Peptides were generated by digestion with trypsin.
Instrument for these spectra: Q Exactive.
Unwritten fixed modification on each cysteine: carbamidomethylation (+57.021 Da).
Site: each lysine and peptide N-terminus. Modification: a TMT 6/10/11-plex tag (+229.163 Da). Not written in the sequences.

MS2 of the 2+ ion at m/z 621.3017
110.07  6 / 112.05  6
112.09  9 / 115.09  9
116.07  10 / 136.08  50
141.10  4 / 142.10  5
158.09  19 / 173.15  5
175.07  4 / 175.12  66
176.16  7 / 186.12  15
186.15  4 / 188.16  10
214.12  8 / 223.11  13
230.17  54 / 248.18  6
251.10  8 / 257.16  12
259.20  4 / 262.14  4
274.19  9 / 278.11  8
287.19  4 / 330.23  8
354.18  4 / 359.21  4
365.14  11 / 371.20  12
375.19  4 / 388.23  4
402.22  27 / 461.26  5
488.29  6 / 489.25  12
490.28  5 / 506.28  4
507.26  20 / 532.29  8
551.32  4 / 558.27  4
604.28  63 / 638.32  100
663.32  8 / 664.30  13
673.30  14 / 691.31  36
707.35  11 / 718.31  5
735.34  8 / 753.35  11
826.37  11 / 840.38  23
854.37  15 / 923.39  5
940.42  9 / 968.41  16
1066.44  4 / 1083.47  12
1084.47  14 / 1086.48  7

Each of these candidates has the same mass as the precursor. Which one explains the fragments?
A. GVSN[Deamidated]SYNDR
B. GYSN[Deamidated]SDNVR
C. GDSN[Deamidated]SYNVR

C

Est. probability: 0.99
Fragment ions: 112.09 (Imm-R-NH3), 136.08 (Imm-Y), 158.09 (y1-NH3), 175.12 (y1), 186.12 (int(NV-CO)), 214.12 (int(NV)), 223.11 (int(SY-CO)), 230.17 (cleaved tag), 251.10 (int(SY)), 257.16 (y2-NH3), 259.20 (a1), 274.19 (y2), 278.11 (int(YN)), 287.19 (b1), 365.14 (int(SYN)), 371.20 (y3-NH3), 388.23 (y3), 402.22 (b2), 461.26 (a3), 489.25 (b3), 604.28 (b4), 638.32 (y5), 663.32 (a5), 673.30 (b5-H2O), 691.31 (b5), 735.34 (y6-H2O), 753.35 (y6), 826.37 (a6), 840.38 (y7), 854.37 (b6), 940.42 (a7), 968.41 (b7)